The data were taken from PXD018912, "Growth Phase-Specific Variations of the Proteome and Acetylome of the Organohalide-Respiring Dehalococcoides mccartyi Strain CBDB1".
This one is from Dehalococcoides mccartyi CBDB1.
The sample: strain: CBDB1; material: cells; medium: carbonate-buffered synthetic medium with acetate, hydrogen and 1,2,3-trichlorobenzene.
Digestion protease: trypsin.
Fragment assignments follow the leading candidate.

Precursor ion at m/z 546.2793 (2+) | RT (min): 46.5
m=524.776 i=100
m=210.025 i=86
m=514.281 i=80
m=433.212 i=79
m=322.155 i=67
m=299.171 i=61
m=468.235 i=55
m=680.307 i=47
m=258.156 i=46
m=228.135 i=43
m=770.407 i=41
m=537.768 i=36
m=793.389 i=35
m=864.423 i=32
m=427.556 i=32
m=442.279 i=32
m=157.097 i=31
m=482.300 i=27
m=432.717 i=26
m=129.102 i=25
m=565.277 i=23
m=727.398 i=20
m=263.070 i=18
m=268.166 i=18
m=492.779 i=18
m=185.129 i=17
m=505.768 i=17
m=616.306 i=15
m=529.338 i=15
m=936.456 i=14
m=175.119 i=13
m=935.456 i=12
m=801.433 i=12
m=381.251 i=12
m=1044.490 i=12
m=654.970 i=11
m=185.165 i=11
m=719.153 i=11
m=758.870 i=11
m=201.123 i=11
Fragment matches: 129.10 = a1, 157.10 = b1, 175.12 = y1, 185.13 = internal-AL, 228.14 = b2, 258.16 = y2-CH4SO, 263.07 = internal-DM(+15.99), 299.17 = b3, 322.16 = y2, 432.72 = y7^2, 468.24 = y8^2, 514.28 = p-CH4SO^2, 537.77 = p-NH3^2, 565.28 = y4, 616.31 = y5-CH4SO, 680.31 = y5, 770.41 = b7, 793.39 = y6, 864.42 = y7, 935.46 = y8, 936.46 = y8 isotope
Likeliest peptide: (+43.01)-LAALDKDM(+15.99)R
Estimated confidence: 0.90
Theoretical neutral mass: 1090.5441 Da | Share of listed intensity explained: 58% | Bonds covered: 7 of 8 | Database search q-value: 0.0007 | Protein: Transcription elongation factor GreA (greA, A0A916NUV3) | Observed mass: 1090.544 Da | Order not shown by the fragments: K6-D7